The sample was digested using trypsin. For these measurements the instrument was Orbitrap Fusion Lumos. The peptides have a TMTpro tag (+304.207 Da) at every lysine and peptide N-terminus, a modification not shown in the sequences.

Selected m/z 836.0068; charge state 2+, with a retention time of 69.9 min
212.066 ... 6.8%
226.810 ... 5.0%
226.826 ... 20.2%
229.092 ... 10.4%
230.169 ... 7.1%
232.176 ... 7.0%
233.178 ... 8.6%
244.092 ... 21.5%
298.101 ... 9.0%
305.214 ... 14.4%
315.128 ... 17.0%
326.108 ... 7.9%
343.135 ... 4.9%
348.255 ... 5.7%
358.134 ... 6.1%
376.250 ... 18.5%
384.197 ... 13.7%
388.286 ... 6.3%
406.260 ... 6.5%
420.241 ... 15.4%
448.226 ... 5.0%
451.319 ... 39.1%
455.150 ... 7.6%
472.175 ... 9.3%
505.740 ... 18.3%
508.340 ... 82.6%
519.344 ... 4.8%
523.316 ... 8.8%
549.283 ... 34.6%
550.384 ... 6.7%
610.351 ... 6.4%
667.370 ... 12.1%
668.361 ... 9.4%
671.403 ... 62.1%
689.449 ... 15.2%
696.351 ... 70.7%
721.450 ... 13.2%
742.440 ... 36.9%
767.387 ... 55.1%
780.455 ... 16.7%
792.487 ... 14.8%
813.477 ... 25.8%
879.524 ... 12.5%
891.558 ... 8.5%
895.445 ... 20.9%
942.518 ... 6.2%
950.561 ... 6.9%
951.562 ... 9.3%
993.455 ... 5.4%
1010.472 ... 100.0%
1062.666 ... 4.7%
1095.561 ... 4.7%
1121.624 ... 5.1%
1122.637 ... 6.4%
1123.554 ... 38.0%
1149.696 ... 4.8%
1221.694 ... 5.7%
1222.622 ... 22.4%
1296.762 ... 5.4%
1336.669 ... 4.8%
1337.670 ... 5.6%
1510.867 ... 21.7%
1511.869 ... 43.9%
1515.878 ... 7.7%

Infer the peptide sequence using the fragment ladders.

A precursor at m/z 836.0068 with charge 2+ means a neutral mass of 1669.999 Da.

y series from the C-terminal end, starting value H2O + H+ (19.018):
y1 451.319: +432.301 = K(+304.21)
y2 550.384: +99.065 = V
y4 721.450: +171.066 = a gap that fits G + N (order open)
y5 792.487: +71.037 = A
y6 891.558: +99.071 = V
Between the last y ion and the whole peptide (MH+): 779.45 = a stretch of undetermined residues

Starting from a proton (1.007), the b series reads from the N-terminus:
b1 376.250: +375.243 = A with the terminal +304.21
b2 523.316: +147.066 = F
b3 610.351: +87.035 = S
b4 667.370: +57.019 = G
b5 780.455: +113.085 = L/I
b6 879.524: +99.069 = V
b7 950.561: +71.037 = A
b9 1121.624: +171.063 = a gap that fits G + N (order open)
Spacing between the final b ion and MH+ minus water: 531.37 = a gap that fits K(+304.21) + V (order open)

These steps get as far as AFSGLVA[171.063]VK, leaving the gaps open. Read L as L or I.

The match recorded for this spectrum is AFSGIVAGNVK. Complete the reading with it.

The gap of 171.063 is GN, calculated 171.064.
Whole peptide: calculated 1670.001 Da, measured 1669.999.

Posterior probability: 99%
What each peak is: 305.214: intact tag, 348.255: a1, 376.250: b1, 451.319: y1, 523.316: b2, 550.384: y2, 610.351: b3, 667.370: b4, 721.450: y4, 780.455: b5, 792.487: y5, 879.524: b6, 891.558: y6, 950.561: b7, 1121.624: b9, 1122.637: b9 isotope
Further peaks fit a co-eluting peptide: DEFAQDLVNNNEAAYGK (3+), giving 508.340: y2, 549.283: b2, 671.403: y3, 696.351: b3, 742.440: y4, 767.387: b4, 813.477: y5, 895.445: b5, 942.518: y6, 1010.472: b6, 1123.554: b7, 1222.622: b8, 1336.669: b9